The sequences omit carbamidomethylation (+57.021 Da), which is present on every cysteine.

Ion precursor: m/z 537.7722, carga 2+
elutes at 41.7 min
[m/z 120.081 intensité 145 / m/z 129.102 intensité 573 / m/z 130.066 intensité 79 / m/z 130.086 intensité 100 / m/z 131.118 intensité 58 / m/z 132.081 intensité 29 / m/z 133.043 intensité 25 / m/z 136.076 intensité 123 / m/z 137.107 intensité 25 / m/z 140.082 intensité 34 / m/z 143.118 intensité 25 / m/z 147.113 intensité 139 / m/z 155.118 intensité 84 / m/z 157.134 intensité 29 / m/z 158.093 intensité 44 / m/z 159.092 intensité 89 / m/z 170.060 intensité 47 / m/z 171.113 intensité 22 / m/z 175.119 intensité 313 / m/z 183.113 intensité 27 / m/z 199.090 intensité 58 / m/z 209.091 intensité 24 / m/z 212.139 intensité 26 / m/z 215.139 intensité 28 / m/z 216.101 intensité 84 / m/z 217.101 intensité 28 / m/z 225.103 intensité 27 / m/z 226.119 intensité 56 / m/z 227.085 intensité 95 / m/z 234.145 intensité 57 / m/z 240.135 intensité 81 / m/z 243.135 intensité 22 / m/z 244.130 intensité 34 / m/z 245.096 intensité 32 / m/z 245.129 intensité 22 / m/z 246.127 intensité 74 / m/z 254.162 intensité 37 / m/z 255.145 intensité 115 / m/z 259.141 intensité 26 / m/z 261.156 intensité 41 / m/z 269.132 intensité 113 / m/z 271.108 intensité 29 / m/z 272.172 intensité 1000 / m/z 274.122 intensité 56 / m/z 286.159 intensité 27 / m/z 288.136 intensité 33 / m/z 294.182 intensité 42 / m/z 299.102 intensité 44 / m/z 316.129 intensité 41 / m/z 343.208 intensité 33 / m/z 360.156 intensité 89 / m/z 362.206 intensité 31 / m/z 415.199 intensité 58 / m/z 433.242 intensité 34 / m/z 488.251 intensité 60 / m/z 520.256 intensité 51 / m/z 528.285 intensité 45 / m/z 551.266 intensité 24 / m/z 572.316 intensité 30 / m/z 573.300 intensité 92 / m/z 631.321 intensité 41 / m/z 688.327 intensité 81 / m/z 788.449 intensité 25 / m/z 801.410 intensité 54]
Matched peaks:
y1: 175.119
y2: 272.172
y5: 631.321
b2: 316.129
y1-NH3: 158.093
y2-H2O: 254.162
y2-NH3: 255.145
a2: 288.136
int. PFD: 360.156
int. KPFD: 488.251
imm(F): 120.081
imm(W): 159.092
Peptide matches:
* WEKPFDPR [98%]
Modified residues: none
Precursor mass error: +0.4 ppm
Explained intensity: 39%
Bond coverage: 4 of 7
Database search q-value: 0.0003
Measured neutral mass: 1073.530 Da
Residues the ladder does not order: W1-E2, P4-D6

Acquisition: The proteins had been digested by trypsin. Acquired on Q Exactive with HCD.